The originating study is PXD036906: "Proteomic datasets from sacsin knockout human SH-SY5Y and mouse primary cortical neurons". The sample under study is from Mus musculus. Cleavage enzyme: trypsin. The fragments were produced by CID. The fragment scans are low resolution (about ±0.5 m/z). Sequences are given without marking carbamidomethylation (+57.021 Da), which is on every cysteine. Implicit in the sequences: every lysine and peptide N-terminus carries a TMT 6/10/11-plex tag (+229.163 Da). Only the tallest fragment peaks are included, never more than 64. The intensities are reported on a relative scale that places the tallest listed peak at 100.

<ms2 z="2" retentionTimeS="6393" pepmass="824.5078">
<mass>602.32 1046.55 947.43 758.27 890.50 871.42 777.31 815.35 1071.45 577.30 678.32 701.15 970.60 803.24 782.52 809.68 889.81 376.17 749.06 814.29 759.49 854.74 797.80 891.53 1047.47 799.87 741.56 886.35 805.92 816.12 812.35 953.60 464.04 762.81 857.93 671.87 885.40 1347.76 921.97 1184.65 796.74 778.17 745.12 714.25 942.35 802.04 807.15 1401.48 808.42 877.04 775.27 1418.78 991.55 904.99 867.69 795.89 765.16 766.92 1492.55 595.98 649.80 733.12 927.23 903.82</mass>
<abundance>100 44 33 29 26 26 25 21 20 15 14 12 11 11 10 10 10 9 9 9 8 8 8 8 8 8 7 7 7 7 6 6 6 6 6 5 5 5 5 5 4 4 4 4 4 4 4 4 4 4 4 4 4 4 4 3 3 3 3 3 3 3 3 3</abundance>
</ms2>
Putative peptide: AYLTVLGVPEK - 0.99
Chemical formula: C72[13C]8H132N14[15N]2O20 | Calculated mass: 1647.0013 Da | Error: -0.1 ppm | Matched intensity: 64% | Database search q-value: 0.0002 | Organism: Mus musculus | Precursor neutral mass: 1647.001 Da
Ion assignments: 376.17: y1; 464.04: b2; 577.30: b3; 602.32: y3; 678.32: b4; 701.15: y4; 758.27: y5; 777.31: b5; 778.17: b5 isotope; 815.35: p-H2O^2; 871.42: y6; 890.50: b6; 891.53: b6 isotope; 947.43: b7; 970.60: y7; 1046.55: b8; 1047.47: b8 isotope; 1071.45: y8; 1184.65: y9; 1347.76: y10